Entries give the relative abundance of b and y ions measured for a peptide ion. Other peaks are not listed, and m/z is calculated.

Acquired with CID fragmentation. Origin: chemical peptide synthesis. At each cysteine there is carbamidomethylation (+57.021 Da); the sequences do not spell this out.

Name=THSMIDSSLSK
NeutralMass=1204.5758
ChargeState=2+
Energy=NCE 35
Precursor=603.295
peak_mz,I(rel),annotation
234.145,40,y2
239.114,340,b2
326.146,60,b3
347.229,10,y3
375.206,10,y7++
434.261,20,y4
457.186,30,b4
521.293,170,y5
530.242,10,b10++
552.771,140,y10++
570.270,70,b5
636.320,110,y6
685.297,110,b6
749.404,130,y7
772.329,10,b7
859.361,10,b8
880.444,280,y8
967.477,999,y9
972.445,20,b9
1059.478,30,b10
$$$$

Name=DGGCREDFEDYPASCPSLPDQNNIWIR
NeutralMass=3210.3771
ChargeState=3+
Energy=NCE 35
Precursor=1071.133
peak_mz,I(rel),annotation
474.282,140,y3
578.299,90,y9++
587.366,30,y4
591.212,20,b10++
634.841,60,y10++
672.743,20,b11++
675.252,20,b6
701.409,40,y5
721.270,30,b12++
726.883,460,y12++
756.788,80,b13++
790.278,60,b7
800.304,80,b14++
806.899,160,y13++
815.452,30,y6
850.415,130,y14++
880.320,150,b15++
928.846,20,b16++
934.460,789,y16++
937.347,50,b8
943.511,80,y7
972.362,90,b17++
1015.991,270,y17++
1028.904,549,b18++
1058.538,30,y8
1134.944,40,b20++
1138.026,80,y19++
1155.591,999,y9
1181.416,110,b10
1198.973,40,b21++
1211.560,60,y20++
1255.995,10,b22++
1268.675,90,y10
1313.016,10,b23++
1333.595,20,y22++
1344.480,420,b11
1355.707,30,y11
1369.558,190,b24++
1411.646,20,y23++
1452.759,270,y12
1462.598,70,b25++
1512.570,60,b13
1519.140,80,b26++
1520.172,130,y25++
1599.602,60,b14
1612.790,50,y13
1759.632,100,b15
$$$$

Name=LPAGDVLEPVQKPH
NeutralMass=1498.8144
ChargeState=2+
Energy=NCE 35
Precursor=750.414
peak_mz,I(rel),annotation
253.130,120,y2
282.181,10,b3
339.203,20,b4
381.224,70,y3
417.727,10,y7++
454.230,140,b5
474.269,20,y8++
509.283,60,y4
523.803,40,y9++
553.298,140,b6
581.317,40,y10++
608.352,40,y5
609.828,90,y11++
624.353,30,b12++
645.346,90,y12++
666.382,160,b7
672.880,110,b13++
693.872,509,y13++
705.404,999,y6
795.425,370,b8
834.447,210,y7
892.477,40,b9
947.531,340,y8
991.546,90,b10
1046.599,150,y9
1119.604,110,b11
1161.626,30,y10
1218.648,50,y11
1247.699,310,b12
1289.685,80,y12
1344.752,20,b13
$$$$

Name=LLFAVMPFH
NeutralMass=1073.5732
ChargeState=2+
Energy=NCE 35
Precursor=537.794
peak_mz,I(rel),annotation
227.175,240,b2
303.145,20,y2
315.657,20,y5++
374.244,160,b3
400.198,400,y3
424.710,460,y7++
445.281,330,b4
481.252,220,y8++
531.238,370,y4
544.349,70,b5
630.307,430,y5
675.390,280,b6
701.344,270,y6
772.443,20,b7
848.412,999,y7
919.511,30,b8
961.496,30,y8
$$$$